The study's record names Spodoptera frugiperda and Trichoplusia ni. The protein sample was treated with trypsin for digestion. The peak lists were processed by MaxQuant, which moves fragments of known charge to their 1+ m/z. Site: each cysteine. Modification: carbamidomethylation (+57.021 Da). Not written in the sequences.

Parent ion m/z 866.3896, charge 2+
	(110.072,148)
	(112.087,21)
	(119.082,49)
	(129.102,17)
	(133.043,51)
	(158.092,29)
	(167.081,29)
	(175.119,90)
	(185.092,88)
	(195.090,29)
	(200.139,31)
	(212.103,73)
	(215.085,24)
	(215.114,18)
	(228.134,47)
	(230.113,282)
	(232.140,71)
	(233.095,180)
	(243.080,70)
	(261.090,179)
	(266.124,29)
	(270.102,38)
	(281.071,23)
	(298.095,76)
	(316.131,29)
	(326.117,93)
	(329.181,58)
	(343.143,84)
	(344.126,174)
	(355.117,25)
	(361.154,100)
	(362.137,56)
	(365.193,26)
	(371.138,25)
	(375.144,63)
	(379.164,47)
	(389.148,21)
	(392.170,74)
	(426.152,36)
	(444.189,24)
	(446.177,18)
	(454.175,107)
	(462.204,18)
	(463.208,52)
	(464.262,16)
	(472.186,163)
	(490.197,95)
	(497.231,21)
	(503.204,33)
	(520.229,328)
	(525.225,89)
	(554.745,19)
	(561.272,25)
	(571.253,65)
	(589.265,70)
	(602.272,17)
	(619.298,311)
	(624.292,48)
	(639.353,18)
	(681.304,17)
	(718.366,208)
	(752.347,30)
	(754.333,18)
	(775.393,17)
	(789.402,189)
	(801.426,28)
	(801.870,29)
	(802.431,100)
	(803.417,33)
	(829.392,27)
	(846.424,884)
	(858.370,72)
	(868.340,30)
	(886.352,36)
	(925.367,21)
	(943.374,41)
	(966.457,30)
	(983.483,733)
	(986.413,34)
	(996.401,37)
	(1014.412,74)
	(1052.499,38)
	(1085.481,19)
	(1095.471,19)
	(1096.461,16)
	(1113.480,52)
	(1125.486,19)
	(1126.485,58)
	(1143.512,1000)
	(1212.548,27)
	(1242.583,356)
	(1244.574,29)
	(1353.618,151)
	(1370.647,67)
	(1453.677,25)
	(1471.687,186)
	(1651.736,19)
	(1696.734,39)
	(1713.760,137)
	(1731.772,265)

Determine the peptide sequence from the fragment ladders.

Since the precursor at m/z 866.3896 has charge 2+, its neutral mass is 1730.765 Da.

y ladder from the C-terminus, baseline water + proton = 19.018:
y1 175.119: +156.101 = R
y2 232.140: +57.021 = G
y3 392.170: +160.030 = C(+57.02)
y4 463.208: +71.038 = A
y5 520.229: +57.021 = G
y6 619.298: +99.069 = V
y7 718.366: +99.068 = V
y8 789.402: +71.036 = A
y9 846.424: +57.022 = G
y10 983.483: +137.059 = H
y11 1143.512: +160.029 = C(+57.02)
y12 1242.583: +99.071 = V
y13 1370.647: +128.064 = Q
y14 1471.687: +101.040 = T
End of the y ladder to MH+: 260.08 = a gap that could be E + M

Stepping through the b ions from the N-terminus, beginning from a proton (1.007):
b2 261.090: +260.083 = a gap that could be E + M
b3 362.137: +101.047 = T
b4 490.197: +128.060 = Q
b5 589.265: +99.068 = V
b7 886.352: +297.087 = a gap that could be C(+57.02) + H
b8 943.374: +57.022 = G
b9 1014.412: +71.038 = A
b10 1113.480: +99.068 = V
b11 1212.548: +99.068 = V

Sequence with mass gaps: <gap 260.083>TQVCHGAVVGACGR.

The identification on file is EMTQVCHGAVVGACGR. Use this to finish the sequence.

260.083 Da is EM, whose residues add up to 260.083.
The peptide's calculated mass is 1730.765 Da.

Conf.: 99%
Peaks accounted for:
1143.512  y11
846.424  y9
983.483  y10
1242.583  y12
520.229  y5
619.298  y6
230.113  internal TQ
1731.772  p
718.366  y7
789.402  y8
1471.687  y14
233.095  a2
261.090  b2
344.126  b3-H2O
472.186  b8^2+
1353.618  y13-NH3
110.072  immonium H
361.154  internal MTQ
490.197  b4
175.119  y1
525.225  internal QVCH
343.143  internal MTQ-H2O
298.095  internal CH
392.170  y3
1014.412  b9
212.103  internal TQ-H2O
232.140  y2
589.265  b5
243.080  b2-H2O
1370.647  y13
571.253  b5-H2O
375.144  y3-NH3
329.181  internal TQV
1126.485  y11-NH3
362.137  b3
463.208  y4
1113.480  b10
133.043  immonium C(cam)
228.134  internal QV
943.374  b8
270.102  internal CH-CO
996.401  b9-H2O
886.352  b7
426.152  internal CHGA
986.413  a9
503.204  y5-NH3
200.139  internal QV-CO
868.340  b7-H2O
966.457  y10-NH3
158.092  y1-NH3
801.870  y15^2+
266.124  internal HGA
1212.548  b11
829.392  y9-NH3
365.193  internal HGAV
355.117  internal CHG
561.272  a5
1453.677  y14-H2O
112.087  immonium R-NH3
925.367  b8-H2O
1085.481  a10
1095.471  b10-H2O
462.204  a4
215.114  y2-NH3
446.177  y4-NH3
602.272  y6-NH3
1096.461  b10-NH3